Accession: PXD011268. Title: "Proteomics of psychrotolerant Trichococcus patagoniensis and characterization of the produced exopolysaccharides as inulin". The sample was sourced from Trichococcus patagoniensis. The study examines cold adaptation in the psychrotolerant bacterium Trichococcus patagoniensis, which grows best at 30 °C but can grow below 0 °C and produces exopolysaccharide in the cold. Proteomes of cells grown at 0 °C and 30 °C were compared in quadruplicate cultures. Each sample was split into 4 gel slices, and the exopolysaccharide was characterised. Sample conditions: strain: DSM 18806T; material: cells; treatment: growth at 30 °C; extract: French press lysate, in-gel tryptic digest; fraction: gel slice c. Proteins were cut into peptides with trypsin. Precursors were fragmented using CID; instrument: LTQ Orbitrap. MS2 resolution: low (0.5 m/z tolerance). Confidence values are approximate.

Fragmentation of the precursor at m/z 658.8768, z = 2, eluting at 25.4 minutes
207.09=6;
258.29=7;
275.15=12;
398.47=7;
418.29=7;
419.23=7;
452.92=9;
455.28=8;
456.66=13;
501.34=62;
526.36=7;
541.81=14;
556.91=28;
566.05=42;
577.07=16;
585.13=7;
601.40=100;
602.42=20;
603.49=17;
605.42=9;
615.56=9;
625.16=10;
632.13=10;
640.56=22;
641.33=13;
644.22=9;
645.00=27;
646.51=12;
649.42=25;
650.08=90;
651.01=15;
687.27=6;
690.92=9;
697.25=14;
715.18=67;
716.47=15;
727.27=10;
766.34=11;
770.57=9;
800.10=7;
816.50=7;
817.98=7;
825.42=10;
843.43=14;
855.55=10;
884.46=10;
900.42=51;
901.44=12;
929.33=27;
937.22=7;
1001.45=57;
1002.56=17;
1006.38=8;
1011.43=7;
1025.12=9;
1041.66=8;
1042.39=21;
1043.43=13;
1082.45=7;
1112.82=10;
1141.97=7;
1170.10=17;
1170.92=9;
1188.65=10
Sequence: DAETGKLTLLQK
Est. probability: 99%
Modifications: none
Theoretical neutral mass: 1315.7347 Da
Precursor mass error: +3.3 ppm
Bonds covered: 7 of 11
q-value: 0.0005
Organism: Trichococcus patagoniensis
Precursor neutral mass: 1315.739 Da
Order not fixed by the main ion series: K6-L9, Q11-K12
Identified fragments:
m/z 275.15: y(2)
m/z 843.43: y(7)
m/z 900.42: y(8)
m/z 1001.45: y(9)
m/z 566.05: y(10)^2
m/z 601.40: y(11)^2
m/z 929.33: b(9)
m/z 1042.39: b(10)
m/z 825.42: y(7)-18
m/z 687.27: a(7)
m/z 501.34: y(4) or y(9)^2
m/z 697.25: b(7)-18 or y(6)-18
m/z 715.18: b(7) or y(6)
m/z 650.08: parent-18^2
m/z 901.44: y(8) M+1
m/z 1002.56: y(9) M+1
m/z 1043.43: b(10) M+1